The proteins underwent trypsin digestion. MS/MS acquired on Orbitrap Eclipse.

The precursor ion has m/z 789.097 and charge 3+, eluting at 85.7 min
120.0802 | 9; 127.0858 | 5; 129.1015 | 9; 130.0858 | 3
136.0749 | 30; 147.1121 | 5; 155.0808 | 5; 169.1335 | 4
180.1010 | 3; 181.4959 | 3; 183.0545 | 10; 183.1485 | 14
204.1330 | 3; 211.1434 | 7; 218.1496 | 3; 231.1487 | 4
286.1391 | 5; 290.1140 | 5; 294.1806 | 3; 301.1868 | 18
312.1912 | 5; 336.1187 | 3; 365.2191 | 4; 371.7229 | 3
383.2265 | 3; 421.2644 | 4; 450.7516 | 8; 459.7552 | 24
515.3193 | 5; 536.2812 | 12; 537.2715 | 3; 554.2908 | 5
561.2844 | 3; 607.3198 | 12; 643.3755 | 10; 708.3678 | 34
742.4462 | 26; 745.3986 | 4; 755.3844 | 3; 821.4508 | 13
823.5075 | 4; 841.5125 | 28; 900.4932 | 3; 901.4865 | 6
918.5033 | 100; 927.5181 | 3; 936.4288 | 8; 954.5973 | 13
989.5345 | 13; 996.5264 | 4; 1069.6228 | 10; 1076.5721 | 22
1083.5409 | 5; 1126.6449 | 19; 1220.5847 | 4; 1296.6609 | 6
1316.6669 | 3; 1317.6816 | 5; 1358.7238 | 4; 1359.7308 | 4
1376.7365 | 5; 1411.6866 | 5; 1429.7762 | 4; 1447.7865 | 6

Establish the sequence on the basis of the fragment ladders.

The precursor sits at m/z 789.097 with charge 3+, so the neutral mass is 2364.269 Da.

y series (read from the C-terminus; start 19.018, water plus a proton):
y1 147.1121: +128.0943 = K
y2 218.1496: +71.0375 = A
y3 365.2191: +147.0695 = F
y5 536.2812: +171.0621 = tentatively G + N, order unknown
y6 607.3198: +71.0386 = A
y7 708.3678: +101.0480 = T
y8 821.4508: +113.0830 = L/I
y9 918.5033: +97.0525 = P
y10 989.5345: +71.0312 = A
y11 1076.5721: +87.0376 = S
y13 1296.6609: +220.0888 = tentatively G + Y, order unknown
y14 1411.6866: +115.0257 = D
From: last y ion; to: whole peptide (MH+); difference: 953.59 = an unread stretch

The b series is read from the N-terminus and starts from a proton (1.007):
b 301.1868: +300.1795 = an unread stretch
b 515.3193: +214.1325 = tentatively L/I + T, order unknown
b 643.3755: +128.0562 = Q
b 742.4462: +99.0707 = V
b 841.5125: +99.0663 = V
b 954.5973: +113.0848 = L/I
b 1069.6228: +115.0255 = D
b 1126.6449: +57.0221 = G
b 1376.7365: +250.0916 = tentatively S + Y, order unknown
b 1447.7865: +71.0500 = A

Given the precursor mass, the b ion at 1126.6449 and the y ion at 1076.5721 break bonds that are 163.07 apart: Y

Sequence with mass gaps: <gap 300.1795><gap 214.1325>QVVLDGYSAPLTA<gap 171.0621>FAK. Leu and Ile weigh the same, so both are written L.

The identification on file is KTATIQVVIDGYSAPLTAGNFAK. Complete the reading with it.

300.1795 Da is KTA, whose residues add up to 300.180.
214.1325 Da is TI, whose residues add up to 214.132.
171.0621 Da is GN, whose residues add up to 171.064.
Its calculated mass is 2364.269 Da, and the precursor gives 2364.269.

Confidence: very high
Fragment assignments:
immonium F	120.0802
y1-H2O	129.1015
y1-NH3	130.0858
immonium Y	136.0749
y1	147.1121
internal-PL-CO	183.1485
internal-PL	211.1434
y2	218.1496
internal-IDG	286.1391
internal-PLT-H2O	294.1806
b3	301.1868
internal-PLT	312.1912
internal-DGY	336.1187
y3	365.2191
b7(2+)	371.7229
internal-APLT	383.2265
b8(2+)	421.2644
y9-H2O(2+)	450.7516
y9(2+)	459.7552
b5	515.3193
y5	536.2812
internal-PLTAGN	554.2908
y6	607.3198
b6	643.3755
y7	708.3678
b7	742.4462
y8	821.4508
b8-H2O	823.5075
b8	841.5125
y9-H2O	900.4932
y9-NH3	901.4865
y9	918.5033
b9	954.5973
y10	989.5345
b10	1069.6228
y11	1076.5721
b11	1126.6449
y13	1296.6609
b13-H2O	1358.7238
b13-H2O iso1	1359.7308
b13	1376.7365
y14	1411.6866
b14-H2O	1429.7762
b14	1447.7865